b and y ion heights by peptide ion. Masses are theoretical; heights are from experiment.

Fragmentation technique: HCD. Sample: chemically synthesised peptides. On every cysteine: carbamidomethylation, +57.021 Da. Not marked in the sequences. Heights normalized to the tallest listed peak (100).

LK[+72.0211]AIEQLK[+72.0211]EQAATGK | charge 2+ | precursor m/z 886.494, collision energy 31
147.113;11(y1) 204.134;19(y2) 305.182;18(y3) 314.207;73(b2) 376.219;10(y4) 385.245;100(b3) 447.256;12(y5) 498.329;15(b4)
509.282;1(y9^2) 573.312;2(y10^2) 575.315;9(y6) 704.357;14(y7) 755.430;10(b6) 813.441;1(b14^2) 829.952;4(y14^2) 904.473;14(y8)
1017.557;21(y9) 1145.616;14(y10) 1274.659;28(y11) 1387.743;12(y12) 1458.780;31(y13) 1467.805;1(b12)

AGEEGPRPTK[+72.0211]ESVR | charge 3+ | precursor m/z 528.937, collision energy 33
129.066;14(b2) 175.119;16(y1) 258.108;9(b3) 274.187;1(y2) 361.219;8(y3) 387.151;6(b4) 444.743;2(y7^2) 490.262;8(y4)
522.793;2(y8^2) 571.320;29(y9^2) 599.831;100(y10^2) 664.352;69(y11^2) 690.378;2(y5) 728.873;29(y12^2) 757.384;72(y13^2) 791.426;1(y6)
888.479;12(y7)

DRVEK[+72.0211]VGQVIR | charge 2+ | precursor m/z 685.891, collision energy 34
175.119;36(y1) 272.135;7(b2) 288.203;4(y2) 350.685;1(b5^2) 371.204;1(b3) 387.271;3(y3) 400.219;1(b6^2) 428.730;2(b7^2)
492.759;3(b8^2) 500.246;11(b4) 515.330;2(y4) 542.293;2(b9^2) 550.327;1(y9^2) 572.352;18(y5) 628.378;100(y10^2) 671.420;17(y6)
700.362;11(b5) 799.431;7(b6) 856.452;6(b7) 871.536;21(y7) 984.511;16(b8) 1000.579;18(y8) 1083.579;14(b9) 1099.647;19(y9)
1196.663;14(b10)